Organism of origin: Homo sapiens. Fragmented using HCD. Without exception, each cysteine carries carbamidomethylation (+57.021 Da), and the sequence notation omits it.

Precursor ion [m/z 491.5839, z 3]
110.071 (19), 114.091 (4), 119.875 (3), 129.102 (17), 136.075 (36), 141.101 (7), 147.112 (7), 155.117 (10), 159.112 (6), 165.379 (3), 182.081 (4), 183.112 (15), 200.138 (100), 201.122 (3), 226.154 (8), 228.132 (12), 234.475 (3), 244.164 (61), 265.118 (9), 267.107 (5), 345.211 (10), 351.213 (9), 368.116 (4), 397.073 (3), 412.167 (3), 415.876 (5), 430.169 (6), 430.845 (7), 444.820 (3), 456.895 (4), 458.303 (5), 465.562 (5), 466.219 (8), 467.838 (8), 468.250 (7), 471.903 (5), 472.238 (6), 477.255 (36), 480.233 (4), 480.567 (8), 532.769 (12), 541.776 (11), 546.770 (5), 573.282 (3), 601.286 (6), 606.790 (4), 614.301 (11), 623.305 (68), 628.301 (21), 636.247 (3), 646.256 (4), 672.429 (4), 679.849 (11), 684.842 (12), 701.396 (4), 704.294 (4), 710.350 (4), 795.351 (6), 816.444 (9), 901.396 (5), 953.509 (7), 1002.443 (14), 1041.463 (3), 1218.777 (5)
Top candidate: NIYEHDDKLTPK [99%]
PTMs: none
Calculated mass: 1471.7307 Da
Intensity explained: 67%
Bond coverage: 10 of 11
Protein's organism: Homo sapiens
Order not shown by the fragments: D7-K8
Labelled peaks: 110.071 is imm. H; 129.102 is y1-H2O; 136.075 is imm. Y; 147.112 is y1; 200.138 is a2; 226.154 is y2-H2O; 228.132 is b2; 244.164 is y2; 267.107 is int. EH; 345.211 is y3; 351.213 is y6^2; 368.116 is int. HDD; 415.876 is y10^3; 430.169 is int. YEH; 458.303 is y4; 468.250 is y8-H2O^2; 472.238 is int. DDKL; 477.255 is y8^2; 532.769 is y9-H2O^2; 541.776 is y9^2; 614.301 is y10-H2O^2; 623.305 is y10^2; 679.849 is y11^2; 816.444 is y7; 953.509 is y8